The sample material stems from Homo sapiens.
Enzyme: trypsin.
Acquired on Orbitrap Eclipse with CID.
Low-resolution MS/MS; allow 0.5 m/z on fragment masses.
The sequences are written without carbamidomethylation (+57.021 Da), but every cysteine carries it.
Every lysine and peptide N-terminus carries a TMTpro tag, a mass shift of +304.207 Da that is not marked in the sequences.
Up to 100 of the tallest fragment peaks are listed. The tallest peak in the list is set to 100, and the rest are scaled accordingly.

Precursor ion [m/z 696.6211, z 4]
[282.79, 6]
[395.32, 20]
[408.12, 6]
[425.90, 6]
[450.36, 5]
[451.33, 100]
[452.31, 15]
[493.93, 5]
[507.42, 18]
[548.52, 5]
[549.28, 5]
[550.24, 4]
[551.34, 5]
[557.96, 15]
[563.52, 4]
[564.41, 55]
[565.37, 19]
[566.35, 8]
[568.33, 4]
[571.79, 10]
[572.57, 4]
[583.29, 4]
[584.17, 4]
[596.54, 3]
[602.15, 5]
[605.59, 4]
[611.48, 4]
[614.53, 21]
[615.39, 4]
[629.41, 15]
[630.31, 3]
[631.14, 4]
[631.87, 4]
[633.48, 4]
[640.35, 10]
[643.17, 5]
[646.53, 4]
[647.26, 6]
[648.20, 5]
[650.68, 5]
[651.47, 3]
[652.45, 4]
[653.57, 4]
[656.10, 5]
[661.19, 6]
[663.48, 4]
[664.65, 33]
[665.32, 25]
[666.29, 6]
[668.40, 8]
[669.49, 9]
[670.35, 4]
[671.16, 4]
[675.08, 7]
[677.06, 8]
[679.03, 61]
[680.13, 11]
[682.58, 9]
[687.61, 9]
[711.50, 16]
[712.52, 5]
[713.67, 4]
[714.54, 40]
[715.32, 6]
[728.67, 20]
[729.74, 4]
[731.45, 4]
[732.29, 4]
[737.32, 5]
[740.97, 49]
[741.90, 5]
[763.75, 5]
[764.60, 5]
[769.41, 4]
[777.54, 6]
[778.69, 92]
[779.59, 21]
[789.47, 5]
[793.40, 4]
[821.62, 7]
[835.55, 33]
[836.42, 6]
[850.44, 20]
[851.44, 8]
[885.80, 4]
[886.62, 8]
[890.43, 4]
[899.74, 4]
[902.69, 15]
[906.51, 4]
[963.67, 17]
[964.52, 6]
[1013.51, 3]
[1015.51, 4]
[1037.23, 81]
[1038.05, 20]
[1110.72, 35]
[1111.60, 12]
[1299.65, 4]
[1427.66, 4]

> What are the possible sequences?
TDSEIYEDAVELQQFFIK 0.99

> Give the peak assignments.
451.33 = y_1; 778.69 = b_11++; 1037.23 = b_15++; 679.03 = y_8++; 564.41 = y_2; 714.54 = b_10++; 1110.72 = b_16++; 664.65 = b_9++; 835.55 = b_12++; 614.53 = y_7++; 728.67 = y_9++; 850.44 = b_5; 565.37 = y_2 iso1; 507.42 = b_6++; 963.67 = b_14++; 711.50 = y_3; 452.31 = y_1 iso1; 557.96 = y_6++; 629.41 = b_8++; 571.79 = b_7++; 851.44 = b_5 iso1; 821.62 = y_11++; 737.32 = b_4; 712.52 = y_3 iso1; 1427.66 = b_10; 1013.51 = b_6

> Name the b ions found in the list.
b4, b5, b6, b7, b8, b9, b10, b11, b12, b14, b15 and b16.

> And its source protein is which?
Protein polybromo-1 (PBRM1, Q86U86), residues 857 to 874.